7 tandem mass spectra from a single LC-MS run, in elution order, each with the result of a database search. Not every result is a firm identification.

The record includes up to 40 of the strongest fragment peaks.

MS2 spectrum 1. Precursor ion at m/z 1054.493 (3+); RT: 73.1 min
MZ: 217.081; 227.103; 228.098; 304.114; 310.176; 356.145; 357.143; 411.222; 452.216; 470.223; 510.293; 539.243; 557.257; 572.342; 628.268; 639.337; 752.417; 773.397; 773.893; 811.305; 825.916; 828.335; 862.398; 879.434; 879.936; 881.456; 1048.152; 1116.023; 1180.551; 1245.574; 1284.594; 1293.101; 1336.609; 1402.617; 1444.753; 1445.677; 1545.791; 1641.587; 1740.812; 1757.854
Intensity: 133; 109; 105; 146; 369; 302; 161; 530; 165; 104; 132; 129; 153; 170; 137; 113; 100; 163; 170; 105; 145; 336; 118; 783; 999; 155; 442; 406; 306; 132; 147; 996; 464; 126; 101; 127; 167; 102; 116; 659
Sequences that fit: {"IGTSESPEEGSQAEPDTGSQYKEIEVTYK with an M+2 precursor": "probable, 90%"}
Theoretical neutral mass: 3158.4415 Da
Intensity explained: 74%
Bonds covered: 11 of 28
Protein's organism: Nematostella vectensis
Peak labels: 310.176 [y2]; 411.222 [y3]; 510.293 [y4]; 639.337 [y5]; 752.417 [y6]; 881.456 [y7]; 1444.753 [y12]; 1545.791 [y13]; 773.397 [y13(2+)]; 1757.854 [y15]; 879.434 [y15(2+)]; 1293.101 [y23(2+)]; 1336.609 [y24(2+)]; 1402.617 [b14]; 1740.812 [y15-NH3]; 1284.594 [y23-NH3(2+)]; 470.223 [b5-H2O]; 557.257 [b6-H2O]; 1048.152 [precursor-NH3(3+)]; 217.081 [SE internal]; 227.103 [PE internal]; 304.114 [SES internal]; 356.145 [PEE internal]; 773.893 [y13(2+) isotope]; 879.936 [y15(2+) isotope]

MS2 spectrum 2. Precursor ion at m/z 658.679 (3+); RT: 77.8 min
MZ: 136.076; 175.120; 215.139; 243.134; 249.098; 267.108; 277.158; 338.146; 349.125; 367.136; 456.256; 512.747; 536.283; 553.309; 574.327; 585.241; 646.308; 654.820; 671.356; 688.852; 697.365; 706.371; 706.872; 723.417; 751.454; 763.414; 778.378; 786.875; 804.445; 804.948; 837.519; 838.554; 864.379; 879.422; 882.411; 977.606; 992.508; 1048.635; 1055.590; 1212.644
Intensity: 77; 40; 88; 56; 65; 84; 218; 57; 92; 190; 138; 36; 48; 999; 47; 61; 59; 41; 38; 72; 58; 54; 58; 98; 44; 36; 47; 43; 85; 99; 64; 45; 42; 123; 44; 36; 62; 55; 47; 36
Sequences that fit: {"DNHPLGKFDLNGIPP[+15.9949]APR": "outside chance, 20%", "DNHPLGKFDLNGIPPAP[+15.9949]R": "outside chance, 20%", "none of these": "uncertain, 60%"}
The doubt is over which residue is modified.
Peak labels (best match): 175.120 [y1]; 456.256 [y4]; 553.309 [y5]; 277.158 [y5(2+)]; 723.417 [y7]; 1212.644 [y11]; 804.445 [y15(2+)]; 367.136 [b3]; 512.747 [b9(2+)]; 654.820 [b12(2+)]; 536.283 [y5-NH3]; 349.125 [b3-H2O]; 646.308 [b12-NH3(2+)]; 804.948 [y15(2+) isotope]

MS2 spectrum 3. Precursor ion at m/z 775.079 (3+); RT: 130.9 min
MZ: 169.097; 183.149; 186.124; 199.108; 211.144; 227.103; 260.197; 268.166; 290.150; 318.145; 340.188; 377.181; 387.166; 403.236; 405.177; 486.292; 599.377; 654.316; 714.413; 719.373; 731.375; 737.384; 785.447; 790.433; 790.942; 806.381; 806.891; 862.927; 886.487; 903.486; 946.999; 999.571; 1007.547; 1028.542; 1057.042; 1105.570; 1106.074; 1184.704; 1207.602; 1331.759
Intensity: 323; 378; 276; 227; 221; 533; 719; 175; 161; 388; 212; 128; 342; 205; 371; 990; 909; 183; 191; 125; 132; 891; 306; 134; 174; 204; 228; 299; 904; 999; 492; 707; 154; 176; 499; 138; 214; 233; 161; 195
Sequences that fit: {"LPGYSPETFFK[+57.0215]LTADLPELK": "favoured, 75%", "none of these": "outside chance, 25%"}
Peak labels: 260.197 [y2]; 486.292 [y4]; 599.377 [y5]; 785.447 [y7]; 886.487 [y8]; 999.571 [y9]; 1331.759 [y11]; 790.433 [y13(2+)]; 903.486 [y15(2+)]; 946.999 [y16(2+)]; 1028.542 [y17(2+)]; 1057.042 [y18(2+)]; 1105.570 [y19(2+)]; 737.384 [y19(3+)]; 211.144 [b2]; 268.166 [b3]; 719.373 [b12(2+)]; 862.927 [b15(2+)]; 654.316 [b11-NH3(2+)]; 183.149 [a2]; 199.108 [PE-CO internal]; 227.103 [PE internal]; 318.145 [PGY internal]; 340.188 [LPE internal]; 405.177 [PGYS internal]; 1106.074 [y19(2+) isotope]

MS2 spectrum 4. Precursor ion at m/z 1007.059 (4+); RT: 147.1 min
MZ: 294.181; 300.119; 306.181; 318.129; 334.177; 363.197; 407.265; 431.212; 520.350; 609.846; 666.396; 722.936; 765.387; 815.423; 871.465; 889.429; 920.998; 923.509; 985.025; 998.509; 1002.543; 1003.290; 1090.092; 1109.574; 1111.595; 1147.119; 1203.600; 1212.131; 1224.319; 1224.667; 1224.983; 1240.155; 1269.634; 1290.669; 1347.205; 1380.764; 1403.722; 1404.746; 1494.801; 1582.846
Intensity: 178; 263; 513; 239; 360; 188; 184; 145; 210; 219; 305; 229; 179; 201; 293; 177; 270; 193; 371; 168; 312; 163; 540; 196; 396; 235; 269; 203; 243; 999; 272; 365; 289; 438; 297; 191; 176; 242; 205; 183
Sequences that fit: {"IIKHSFEIIHLLTGENPLQVLVNAIINSGPREDSTR with an M+1 precursor": "probable, 90%"}
Theoretical neutral mass: 4023.1905 Da
Intensity explained: 40%
Bonds covered: 11 of 35
Protein's organism: Nematostella vectensis
Peak labels: 363.197 [y3]; 765.387 [y14(2+)]; 871.465 [y16(2+)]; 920.998 [y17(2+)]; 985.025 [y18(2+)]; 1090.092 [y20(2+)]; 1147.119 [y21(2+)]; 1240.155 [y23(2+)]; 1290.669 [y24(2+)]; 1347.205 [y25(2+)]; 609.846 [b10(2+)]; 666.396 [b11(2+)]; 722.936 [b12(2+)]; 923.509 [b16(2+)]; 1002.543 [precursor-NH3(4+)]

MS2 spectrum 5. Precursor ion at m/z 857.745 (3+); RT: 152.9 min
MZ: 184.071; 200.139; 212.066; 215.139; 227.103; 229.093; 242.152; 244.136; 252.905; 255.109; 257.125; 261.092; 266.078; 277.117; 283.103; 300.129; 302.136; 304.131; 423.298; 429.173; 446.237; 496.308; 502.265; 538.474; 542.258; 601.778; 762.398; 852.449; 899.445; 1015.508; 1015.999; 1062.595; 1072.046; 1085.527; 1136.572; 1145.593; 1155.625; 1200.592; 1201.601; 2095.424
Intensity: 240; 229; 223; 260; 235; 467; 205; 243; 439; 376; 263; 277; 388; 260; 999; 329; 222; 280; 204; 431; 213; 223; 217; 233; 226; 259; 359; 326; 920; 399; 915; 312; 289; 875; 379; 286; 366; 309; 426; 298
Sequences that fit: {"[+43.0058]-QGAEIAQQEFEVLWHQFGGTPR": "uncertain, 40%", "none of these": "uncertain, 60%"}
Peak labels: 244.136 [y5(2+)]; 762.398 [y7]; 899.445 [y8]; 1085.527 [y9]; 1015.508 [y17(2+)]; 1072.046 [y18(2+)]; 1136.572 [y19(2+)]; 1200.592 [y21(2+)]; 229.093 [b2]; 300.129 [b3]; 429.173 [b4]; 542.258 [b5]; 212.066 [b2-NH3]; 283.103 [b3-NH3]; 257.125 [QQ internal]; 277.117 [EF internal]

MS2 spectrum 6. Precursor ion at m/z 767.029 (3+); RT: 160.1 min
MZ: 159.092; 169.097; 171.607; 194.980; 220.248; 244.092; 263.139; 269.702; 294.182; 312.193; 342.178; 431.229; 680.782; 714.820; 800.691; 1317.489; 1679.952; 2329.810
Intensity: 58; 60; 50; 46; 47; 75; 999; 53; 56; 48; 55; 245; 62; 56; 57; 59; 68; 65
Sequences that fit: unidentified

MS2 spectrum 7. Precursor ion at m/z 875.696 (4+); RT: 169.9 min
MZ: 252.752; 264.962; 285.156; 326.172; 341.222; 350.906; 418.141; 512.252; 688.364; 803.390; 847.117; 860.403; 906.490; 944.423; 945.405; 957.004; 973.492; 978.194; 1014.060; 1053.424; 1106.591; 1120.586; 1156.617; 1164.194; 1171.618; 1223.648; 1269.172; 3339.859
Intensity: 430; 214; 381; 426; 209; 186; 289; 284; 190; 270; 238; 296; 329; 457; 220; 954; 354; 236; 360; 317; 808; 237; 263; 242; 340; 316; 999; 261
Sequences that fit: {"GMSQSDAATIPEVWLTSFQLLHLLGDIQQGDK with an M+1 precursor": "probable, 90%"}
Theoretical neutral mass: 3497.7501 Da
Intensity explained: 58%
Bonds covered: 9 of 31
Protein's organism: Nematostella vectensis
Peak labels: 688.364 [y6]; 803.390 [y7]; 860.403 [y8]; 973.492 [y9]; 1223.648 [y11]; 906.490 [y16(2+)]; 957.004 [y17(2+)]; 1106.591 [y19(2+)]; 1269.172 [y22(2+)]; 944.423 [b10-H2O]; 945.405 [b10-NH3]; 326.172 [PEV internal]; 512.252 [PEVW internal]

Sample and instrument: Sample origin: Nematostella vectensis. Digested with trypsin. Fragmentation: HCD; instrument: Q Exactive.